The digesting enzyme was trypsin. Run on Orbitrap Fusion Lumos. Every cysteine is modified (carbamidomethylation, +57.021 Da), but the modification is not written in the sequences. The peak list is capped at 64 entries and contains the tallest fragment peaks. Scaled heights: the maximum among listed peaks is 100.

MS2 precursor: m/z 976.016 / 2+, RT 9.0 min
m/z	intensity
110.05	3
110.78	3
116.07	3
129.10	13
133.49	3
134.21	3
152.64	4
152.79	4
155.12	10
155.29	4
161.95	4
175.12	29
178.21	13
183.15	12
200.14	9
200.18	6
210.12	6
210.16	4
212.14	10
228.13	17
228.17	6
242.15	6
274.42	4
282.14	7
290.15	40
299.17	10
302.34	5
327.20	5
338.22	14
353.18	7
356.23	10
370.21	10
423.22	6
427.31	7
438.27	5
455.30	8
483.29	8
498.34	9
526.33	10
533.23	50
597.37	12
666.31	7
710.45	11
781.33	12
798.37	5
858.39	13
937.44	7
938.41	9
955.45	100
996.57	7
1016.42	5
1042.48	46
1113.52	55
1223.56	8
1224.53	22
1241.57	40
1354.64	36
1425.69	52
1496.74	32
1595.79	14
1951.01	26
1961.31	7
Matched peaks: y1+ +R at 175.12 | y2+ +D at 290.15 | y4+ +QD at 533.23 | y7+ +PLD at 858.39 | y8+ +P at 955.45 | y9+ +S at 1042.48 | y10+ +A at 1113.52 | y11+ +Q at 1241.57 | y12+ +L at 1354.64 | y13+ +A at 1425.69 | y14+ +A at 1496.74 | y15+ +V at 1595.79 | b2+ +KV at 228.17 | b3+ +Q at 356.23 | b4+ +V at 455.30 | b5+ +A at 526.33 | b6+ +A at 597.37 | b7+ +L at 710.45 | b10+ +QAS at 996.57 | y8-H2O+ at 937.44 | y8-NH3+ at 938.41 | y11-H2O+ at 1223.56 | y11-NH3+ at 1224.53 | b2-H2O+ at 210.16 | b3-H2O+ at 338.22 | b4-NH3+ at 438.27 | a2+ at 200.18 | a5+ at 498.34 | p+ at 1951.01 | VQ-CO internal at 200.14 | VQ internal at 228.13 | LQ internal at 242.15 | SPP internal at 282.14 | QVA internal at 299.17 | VQV internal at 327.20 | ASPP internal at 353.18 | QVAA internal at 370.21 | PPLD internal at 423.22 | PPLDQD internal at 666.31
Ranking:
#1 KVQVAALQASPPLDQDDR - 0.99
Formula: C83H139N25O29; Theoretical neutral mass: 1950.0171 Da; Explained intensity: 84%; Backbone bonds with an ion: 13 of 17; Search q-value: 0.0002